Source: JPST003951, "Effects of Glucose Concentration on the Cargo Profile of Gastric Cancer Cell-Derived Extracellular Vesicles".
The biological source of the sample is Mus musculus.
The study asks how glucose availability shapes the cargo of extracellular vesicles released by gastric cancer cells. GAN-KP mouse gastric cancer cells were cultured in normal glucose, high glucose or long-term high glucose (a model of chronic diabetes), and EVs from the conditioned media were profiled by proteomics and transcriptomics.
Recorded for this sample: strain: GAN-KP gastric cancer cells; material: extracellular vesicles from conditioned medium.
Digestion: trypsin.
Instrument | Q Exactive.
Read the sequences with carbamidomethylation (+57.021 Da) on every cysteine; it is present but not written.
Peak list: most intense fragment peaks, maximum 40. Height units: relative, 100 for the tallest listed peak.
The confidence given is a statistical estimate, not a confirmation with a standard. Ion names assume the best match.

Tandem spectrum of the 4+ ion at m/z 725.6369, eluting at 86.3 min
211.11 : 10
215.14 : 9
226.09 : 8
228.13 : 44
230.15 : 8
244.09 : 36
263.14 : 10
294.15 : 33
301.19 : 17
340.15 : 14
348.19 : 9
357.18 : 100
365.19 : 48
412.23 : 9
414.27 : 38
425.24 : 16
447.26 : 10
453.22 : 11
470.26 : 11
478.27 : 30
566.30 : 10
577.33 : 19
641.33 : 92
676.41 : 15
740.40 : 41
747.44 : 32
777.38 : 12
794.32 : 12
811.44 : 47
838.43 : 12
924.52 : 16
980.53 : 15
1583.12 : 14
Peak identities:
y2 +M(+15.99)K 294.15
y3 +A 365.19
y4 +I 478.27
y5 +Y 641.33
y6 +V 740.40
y7 +A 811.44
y8 +L 924.52
y18++ 980.53
b2 +LN 228.13
b3 +E 357.18
b4 +I 470.26
b16++ 838.43
y2-CH4SO 230.15
y3-CH4SO 301.19
y4-CH4SO 414.27
y5-CH4SO 577.33
y7-CH4SO 747.44
b2-NH3 211.11
b3-NH3 340.15
int. NE 244.09
int. VY 263.14
int. YIA 348.19
int. LAVY 447.26
Match: LNEIVDAANAVISHIDQTALAVYIAM(+15.99)K (confidence 90%)
Mods: oxidation on M26
Molecular formula: C128H211N33O41S
Share of listed intensity explained: 86%
Cleavages seen: 12 of 26
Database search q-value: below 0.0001
Source protein: Tripeptidyl-peptidase 2 (Tpp2, Q64514)
Location: 1086-1112
Protein's organism: Mus musculus